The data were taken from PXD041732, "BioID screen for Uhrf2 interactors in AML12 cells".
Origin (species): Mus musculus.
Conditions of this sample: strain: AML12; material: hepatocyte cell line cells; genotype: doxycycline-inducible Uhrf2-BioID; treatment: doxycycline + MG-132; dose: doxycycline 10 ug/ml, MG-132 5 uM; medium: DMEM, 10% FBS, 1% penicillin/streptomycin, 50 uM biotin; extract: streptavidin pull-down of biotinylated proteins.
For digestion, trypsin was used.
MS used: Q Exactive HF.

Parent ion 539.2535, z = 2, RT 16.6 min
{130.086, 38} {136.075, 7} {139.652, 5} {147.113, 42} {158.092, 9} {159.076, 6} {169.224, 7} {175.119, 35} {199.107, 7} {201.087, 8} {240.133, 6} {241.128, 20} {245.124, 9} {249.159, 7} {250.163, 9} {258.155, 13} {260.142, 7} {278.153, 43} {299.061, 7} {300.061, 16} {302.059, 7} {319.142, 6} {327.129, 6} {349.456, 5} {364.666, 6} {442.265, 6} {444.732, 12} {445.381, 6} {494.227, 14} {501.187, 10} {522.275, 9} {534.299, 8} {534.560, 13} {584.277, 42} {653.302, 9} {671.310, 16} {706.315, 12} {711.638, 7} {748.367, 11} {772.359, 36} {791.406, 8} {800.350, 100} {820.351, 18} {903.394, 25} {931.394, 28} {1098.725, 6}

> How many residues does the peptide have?
9 residues.

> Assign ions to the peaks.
{"147.113": "y1", "278.153": "y2", "494.227": "y4", "820.351": "y7", "258.155": "b2", "584.277": "b5", "671.310": "b6", "800.350": "b7", "931.394": "b8", "130.086": "y1-NH3", "260.142": "y2-H2O", "241.128": "b2-NH3", "653.302": "b6-H2O", "772.359": "a7", "903.394": "a8", "327.129": "int(PND)"}

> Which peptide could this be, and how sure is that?
TRPNDSEMK (almost certain)

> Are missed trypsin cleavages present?
Count: 0.

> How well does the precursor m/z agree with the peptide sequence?
The calculated m/z comes out at 539.2533, for an error of +0.4 ppm.

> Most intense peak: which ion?
Assignment for m/z 800.350: b7, i.e. the first 7 residues (TRPNDSE), charge 1+.

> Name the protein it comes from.
Myb-binding protein 1A (Mybbp1a, Q7TPV4), residues 61 to 69.